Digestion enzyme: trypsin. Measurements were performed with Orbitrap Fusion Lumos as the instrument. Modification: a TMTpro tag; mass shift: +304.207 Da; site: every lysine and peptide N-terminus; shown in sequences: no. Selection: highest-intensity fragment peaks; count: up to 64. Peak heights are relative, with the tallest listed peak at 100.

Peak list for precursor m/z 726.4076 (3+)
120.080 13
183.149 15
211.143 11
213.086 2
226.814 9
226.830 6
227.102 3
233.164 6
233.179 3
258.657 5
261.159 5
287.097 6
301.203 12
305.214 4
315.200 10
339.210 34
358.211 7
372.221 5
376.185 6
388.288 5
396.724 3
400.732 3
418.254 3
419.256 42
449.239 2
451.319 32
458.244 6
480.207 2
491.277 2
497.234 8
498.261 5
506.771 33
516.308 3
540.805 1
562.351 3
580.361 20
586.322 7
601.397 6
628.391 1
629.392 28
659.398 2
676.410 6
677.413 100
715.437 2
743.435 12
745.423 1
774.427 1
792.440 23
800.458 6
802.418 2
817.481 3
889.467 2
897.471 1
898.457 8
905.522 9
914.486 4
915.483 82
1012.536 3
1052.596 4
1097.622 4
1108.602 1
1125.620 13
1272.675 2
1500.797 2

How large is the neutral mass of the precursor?
Neutral mass: 2176.201 Da; formula: (m/z − 1.00728) × 3.

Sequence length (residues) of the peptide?
14 residues in total.

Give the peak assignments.
- y1, 451.319
- y2, 580.361
- y3, 677.413
- y3^2+, 339.210
- y4, 792.440
- y4^2+, 396.724
- y5, 905.522
- y6, 1052.596
- b1, 419.256
- b2, 516.308
- b3, 629.392
- b4, 743.435
- b5, 800.458
- b6, 915.483
- b7, 1012.536
- b8, 1125.620
- b11, 1500.797
- y2-H2O, 562.351
- y3-H2O, 659.398
- y4-H2O, 774.427
- b6-H2O, 897.471
- b6-NH3, 898.457
- b8-NH3, 1108.602
- a3, 601.397
- a4, 715.437
- a8, 1097.622
- int. PI-CO, 183.149
- int. PI, 211.143
- int. DP, 213.086
- int. PE, 227.102
- int. IF-CO, 233.164
- int. IF, 261.159
- int. NGD, 287.097
- int. PIF, 358.211
- int. FLD, 376.185
- int. PINGD, 497.234
- int. PIFLD, 586.322
- imm(F), 120.080
- intact tag, 305.214

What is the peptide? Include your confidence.
NPINGDPIFLDPEK (0.99)